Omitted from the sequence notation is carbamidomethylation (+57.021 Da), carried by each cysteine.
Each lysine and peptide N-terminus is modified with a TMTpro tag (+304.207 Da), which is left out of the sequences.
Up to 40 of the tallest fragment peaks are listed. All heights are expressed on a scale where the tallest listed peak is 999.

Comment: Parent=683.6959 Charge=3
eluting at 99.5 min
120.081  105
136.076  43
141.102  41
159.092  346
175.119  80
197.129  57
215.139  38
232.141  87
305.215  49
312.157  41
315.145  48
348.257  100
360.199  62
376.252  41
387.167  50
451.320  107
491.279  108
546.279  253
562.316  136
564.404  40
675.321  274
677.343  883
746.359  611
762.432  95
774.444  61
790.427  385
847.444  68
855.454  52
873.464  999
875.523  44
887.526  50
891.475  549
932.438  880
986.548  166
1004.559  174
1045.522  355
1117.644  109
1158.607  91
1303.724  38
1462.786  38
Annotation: immonium W (159.092) | y1 (175.119) | int. LT-H2O (197.129) | int. LT (215.139) | y2 (232.141) | intact tag (305.215) | int. WQ (315.145) | a1 (348.257) | y3 (360.199) | b1 (376.252) | int. WAE (387.167) | b2 (491.279) | y4 (546.279) | b3 (562.316) | y5 (675.321) | b4 (677.343) | y6 (746.359) | a5 (762.432) | b5 (790.427) | b6-H2O (873.464) | b6 (891.475) | y7 (932.438) | b7-H2O (986.548) | b7 (1004.559) | y8 (1045.522) | b8 (1117.644) | y9 (1158.607) | b9 (1303.724)
Likeliest peptide: ADADLTLLWAEWQGR
Confidence: 99%
PTMs: only the fixed ones
Theoretical neutral mass: 2048.0652 Da
Share of listed intensity explained: 91%
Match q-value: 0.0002

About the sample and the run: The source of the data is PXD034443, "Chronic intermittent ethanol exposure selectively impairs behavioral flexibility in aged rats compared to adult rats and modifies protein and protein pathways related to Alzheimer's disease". Species of origin: Rattus norvegicus. Sample conditions: material: hippocampus; time: aged (70 weeks old at start); tmt mix: ethanol gavage and water gavage rats; fraction: 4. Proteins were proteolysed with trypsin. Acquired on Q Exactive HF.